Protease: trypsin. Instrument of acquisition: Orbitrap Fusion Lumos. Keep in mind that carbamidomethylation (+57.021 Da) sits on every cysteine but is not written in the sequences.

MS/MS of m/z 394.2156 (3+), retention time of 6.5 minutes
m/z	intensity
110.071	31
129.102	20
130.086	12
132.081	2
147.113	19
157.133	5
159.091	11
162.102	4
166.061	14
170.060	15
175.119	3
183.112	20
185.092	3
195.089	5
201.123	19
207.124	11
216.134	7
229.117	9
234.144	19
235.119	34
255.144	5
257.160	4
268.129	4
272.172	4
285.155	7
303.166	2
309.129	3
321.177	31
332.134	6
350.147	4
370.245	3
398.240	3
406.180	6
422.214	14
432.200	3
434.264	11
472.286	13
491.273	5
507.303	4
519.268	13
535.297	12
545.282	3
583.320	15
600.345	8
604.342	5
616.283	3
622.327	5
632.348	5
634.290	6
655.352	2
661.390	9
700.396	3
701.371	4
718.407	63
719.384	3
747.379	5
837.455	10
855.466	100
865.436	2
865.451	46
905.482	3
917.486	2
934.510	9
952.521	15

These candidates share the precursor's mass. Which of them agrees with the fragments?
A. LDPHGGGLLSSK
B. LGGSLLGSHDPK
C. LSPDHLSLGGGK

A; LDPHGGGLLSSK. Looking at matched b and y ions, we get 11 for A, 1 for B and 3 for C.

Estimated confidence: high
Peak labels:
- 110.071: imm H
- 129.102: y1-H2O+
- 130.086: y1-NH3+
- 147.113: y1+
- 195.089: internal-HG
- 201.123: a2+
- 207.124: internal-PH-CO
- 216.134: y2-H2O+
- 229.117: b2+
- 234.144: y2+
- 235.119: internal-PH
- 285.155: internal-GGGL
- 303.166: y3-H2O+
- 309.129: internal-HGGG
- 321.177: y3+
- 350.147: internal-DPH
- 406.180: internal-PHGGG
- 434.264: y4+
- 519.268: internal-PHGGGL
- 616.283: b7-H2O+
- 634.290: b7+
- 661.390: y7+
- 700.396: y8-H2O+
- 718.407: y8+
- 719.384: a8+
- 747.379: b8+
- 837.455: y9-H2O+
- 855.466: y9+
- 934.510: y10-H2O+
- 952.521: y10+